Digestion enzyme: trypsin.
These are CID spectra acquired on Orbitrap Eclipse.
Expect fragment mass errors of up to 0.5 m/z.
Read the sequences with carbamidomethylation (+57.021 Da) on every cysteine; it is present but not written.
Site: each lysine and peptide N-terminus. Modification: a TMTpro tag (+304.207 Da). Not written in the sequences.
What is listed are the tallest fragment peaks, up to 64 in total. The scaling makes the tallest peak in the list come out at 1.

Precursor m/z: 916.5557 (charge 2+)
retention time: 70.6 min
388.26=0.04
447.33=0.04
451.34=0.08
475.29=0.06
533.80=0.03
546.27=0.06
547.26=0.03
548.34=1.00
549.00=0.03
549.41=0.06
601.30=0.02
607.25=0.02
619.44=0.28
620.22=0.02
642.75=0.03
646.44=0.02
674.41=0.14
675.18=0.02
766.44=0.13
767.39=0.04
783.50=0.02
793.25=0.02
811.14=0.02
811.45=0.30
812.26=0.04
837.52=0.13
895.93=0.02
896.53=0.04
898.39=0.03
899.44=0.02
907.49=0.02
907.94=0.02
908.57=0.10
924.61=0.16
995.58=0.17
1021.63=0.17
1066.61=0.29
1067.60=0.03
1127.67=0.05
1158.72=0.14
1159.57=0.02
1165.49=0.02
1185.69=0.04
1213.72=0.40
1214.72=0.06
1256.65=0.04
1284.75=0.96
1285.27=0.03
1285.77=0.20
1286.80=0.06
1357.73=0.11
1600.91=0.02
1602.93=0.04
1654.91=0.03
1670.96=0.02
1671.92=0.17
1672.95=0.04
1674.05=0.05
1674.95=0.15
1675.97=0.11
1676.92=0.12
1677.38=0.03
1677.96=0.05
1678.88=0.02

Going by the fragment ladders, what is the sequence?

The precursor ion at m/z 916.5557 carries charge 2+, so its neutral mass is 1831.097 Da.

y series, C-terminal residue first, counted from water plus a proton (19.018):
y1 451.34: +432.32 = K(+304.21)
y2 548.34: +97.00 = P
y3 619.44: +71.10 = A
y4 766.44: +147.00 = F
y5 837.52: +71.08 = A
y6 908.57: +71.05 = A
y7 1021.63: +113.06 = L/I
y8 1158.72: +137.09 = H
y10 1357.73: +199.01 = a gap consistent with A + Q
Spacing between the final y ion and MH+: 474.37 = a gap consistent with A + V, or G + L/I, after taking off the terminal +304.21

The b ions, taken from the N-terminus, build up from a proton (1.007):
b2 475.29: +474.28 = a gap consistent with A + V, or G + L/I, after taking off the terminal +304.21
b3 546.27: +70.98 = A
b4 674.41: +128.14 = Q
b5 811.45: +137.04 = H
b6 924.61: +113.16 = L/I
b7 995.58: +70.97 = A
b8 1066.61: +71.03 = A
b9 1213.72: +147.11 = F
b10 1284.75: +71.03 = A
Gap from the last b ion to MH+ - H2O: 529.34 = a gap consistent with K(+304.21) + P

Sequence with mass gaps: [474.28 Da]AQHLAAFAPK. Each L may be isoleucine.

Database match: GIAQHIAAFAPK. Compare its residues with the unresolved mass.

The gap of 474.28 is [TMTpro]-GI, calculated 474.313.
Total: 1831.097 Da calculated, 1831.097 Da from the precursor.

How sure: high
Fragment assignments: 447.33 a2, 451.34 y1, 475.29 b2, 533.80 b8++, 546.27 b3, 548.34 y2, 601.30 y3-H2O, 619.44 y3, 646.44 a4, 674.41 b4, 766.44 y4, 767.39 y4 isotope, 783.50 a5, 811.45 b5, 812.26 b5 isotope, 837.52 y5, 896.53 a6, 908.57 y6, 924.61 b6, 995.58 b7, 1021.63 y7, 1066.61 b8, 1067.60 b8 isotope, 1158.72 y8, 1159.57 y8 isotope, 1185.69 a9, 1213.72 b9, 1214.72 b9 isotope, 1256.65 a10, 1284.75 b10, 1357.73 y10